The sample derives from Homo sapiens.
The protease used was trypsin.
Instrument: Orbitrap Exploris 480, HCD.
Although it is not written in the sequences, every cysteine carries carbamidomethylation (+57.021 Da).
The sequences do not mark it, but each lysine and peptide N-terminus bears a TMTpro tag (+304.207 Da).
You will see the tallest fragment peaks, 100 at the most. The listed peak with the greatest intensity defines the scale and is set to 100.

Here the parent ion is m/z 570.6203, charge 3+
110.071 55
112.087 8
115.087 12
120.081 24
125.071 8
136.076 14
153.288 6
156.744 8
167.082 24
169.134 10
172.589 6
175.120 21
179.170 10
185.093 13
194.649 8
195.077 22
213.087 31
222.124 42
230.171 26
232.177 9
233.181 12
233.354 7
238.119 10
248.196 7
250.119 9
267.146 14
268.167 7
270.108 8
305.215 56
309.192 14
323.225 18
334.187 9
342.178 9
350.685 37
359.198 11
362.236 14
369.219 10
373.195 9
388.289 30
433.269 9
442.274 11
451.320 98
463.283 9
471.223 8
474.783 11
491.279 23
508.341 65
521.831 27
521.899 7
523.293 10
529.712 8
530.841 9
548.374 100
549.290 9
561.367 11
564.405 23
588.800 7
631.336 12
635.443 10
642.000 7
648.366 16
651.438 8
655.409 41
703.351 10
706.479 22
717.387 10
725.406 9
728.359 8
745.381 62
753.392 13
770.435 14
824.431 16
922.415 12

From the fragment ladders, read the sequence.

The precursor's neutral mass is 1708.839 Da, given m/z 570.6203 and charge 3+.

Series: y; read from: C-terminus; start: water plus a proton (19.018):
y1 451.320: +432.302 = K(+304.21)
y2 508.341: +57.021 = G
y3 655.409: +147.068 = F
y4 770.435: +115.026 = D
Going from the last y ion to the whole peptide (MH+): 939.41 = a gap of unknown composition

b series, N-terminal residue first, counted from a proton (1.007):
b1 362.236: +361.229 = G with the terminal +304.21
b2 491.279: +129.043 = E

Between the cleavages of b 491.279 and y 770.435, by the precursor mass: 449.14 = a gap of unknown composition

Sequence with mass gaps: GE(449.14 Da)DFGK.

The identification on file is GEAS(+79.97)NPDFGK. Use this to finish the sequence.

- AS(+79.97)NP: calculated 449.131, observed 449.14
The whole peptide comes to 1708.832 Da, against 1708.839 measured.

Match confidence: 0.99
Fragment ions: Imm-F (120.081), whole tag (305.215), b1+ (362.236), y1+ (451.320), a2+ (463.283), b2+ (491.279), y2+ (508.341), b4-H3PO4+ (631.336), y3+ (655.409), b5-H3PO4+ (745.381), y4+ (770.435)